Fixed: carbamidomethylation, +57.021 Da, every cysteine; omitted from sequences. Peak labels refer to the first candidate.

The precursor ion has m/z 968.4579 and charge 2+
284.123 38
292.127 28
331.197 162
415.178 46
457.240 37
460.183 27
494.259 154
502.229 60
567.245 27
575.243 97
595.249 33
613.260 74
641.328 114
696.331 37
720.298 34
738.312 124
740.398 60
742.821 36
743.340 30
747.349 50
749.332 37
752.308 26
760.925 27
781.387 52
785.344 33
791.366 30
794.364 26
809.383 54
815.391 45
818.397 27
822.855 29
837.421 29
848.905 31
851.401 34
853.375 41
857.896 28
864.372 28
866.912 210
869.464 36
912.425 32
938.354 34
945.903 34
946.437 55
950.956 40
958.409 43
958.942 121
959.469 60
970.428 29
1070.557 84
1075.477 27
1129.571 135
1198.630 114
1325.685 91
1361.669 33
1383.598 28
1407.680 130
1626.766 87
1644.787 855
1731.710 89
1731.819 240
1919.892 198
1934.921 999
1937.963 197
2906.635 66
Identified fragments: y(14) at 1644.787; y(15) at 1731.819; y(3) at 331.197; y(4) at 494.259; b(7) at 738.312; y(5) at 641.328; b(6) at 575.243; y(14)-18 at 1626.766; y(9) at 1070.557; y(6) at 740.398; int PAD at 284.123; b(7)-18 at 720.298; y(11) at 1361.669; y(15)-17^2 at 857.896; b(3) at 292.127
Call: GFSPADYQTTQVFYPSK
Probability correct: 0.99
Modified residues: none; Elemental formula: C90H126N20O28; Calculated monoisotopic mass: 1934.9050 Da; Explained intensity: 36%; Cleavages seen: 9 of 16; Neutral mass: 1934.901 Da; Order not fixed by the main ion series: G1-F2, P4-D6, T9-Q11, P15-K17

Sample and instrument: The protease here was trypsin. MS instrument: timsTOF Pro.